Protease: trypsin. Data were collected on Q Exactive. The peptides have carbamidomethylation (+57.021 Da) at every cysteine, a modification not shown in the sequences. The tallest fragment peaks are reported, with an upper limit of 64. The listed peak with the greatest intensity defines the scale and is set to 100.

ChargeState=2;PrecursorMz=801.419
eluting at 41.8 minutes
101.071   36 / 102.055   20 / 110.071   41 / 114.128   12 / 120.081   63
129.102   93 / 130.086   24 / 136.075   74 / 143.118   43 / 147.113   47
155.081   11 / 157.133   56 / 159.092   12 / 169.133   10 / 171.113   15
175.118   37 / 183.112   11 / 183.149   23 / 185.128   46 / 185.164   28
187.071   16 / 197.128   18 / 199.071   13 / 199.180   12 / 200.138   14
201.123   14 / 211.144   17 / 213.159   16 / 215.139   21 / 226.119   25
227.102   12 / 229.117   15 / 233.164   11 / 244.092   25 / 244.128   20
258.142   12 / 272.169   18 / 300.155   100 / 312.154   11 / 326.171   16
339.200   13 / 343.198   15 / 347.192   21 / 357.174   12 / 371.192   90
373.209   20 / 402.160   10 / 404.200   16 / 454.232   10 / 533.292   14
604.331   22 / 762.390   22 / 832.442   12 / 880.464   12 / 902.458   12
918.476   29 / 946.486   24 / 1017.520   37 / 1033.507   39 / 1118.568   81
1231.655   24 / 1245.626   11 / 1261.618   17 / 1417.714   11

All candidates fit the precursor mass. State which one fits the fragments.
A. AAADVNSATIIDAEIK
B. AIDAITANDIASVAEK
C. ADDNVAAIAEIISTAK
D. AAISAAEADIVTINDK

AIDAITANDIASVAEK (B). Per candidate, the matched b and y ions number 1 for A, 13 for B, 2 for C and 2 for D.

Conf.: 99%
Peak assignments: b3 = 300.155, y1-H2O = 129.102, b4 = 371.192, y11 = 1118.568, a2 = 157.133, y1 = 147.113, b2 = 185.128, y10 = 1017.520, y9 = 946.486, y12 = 1231.655, y1-NH3 = 130.086, y6 = 604.331, y3 = 347.192, imm E = 102.055, a4 = 343.198, y5 = 533.292, y2-H2O = 258.142, y8 = 832.442, y14 = 1417.714, int TAND = 402.160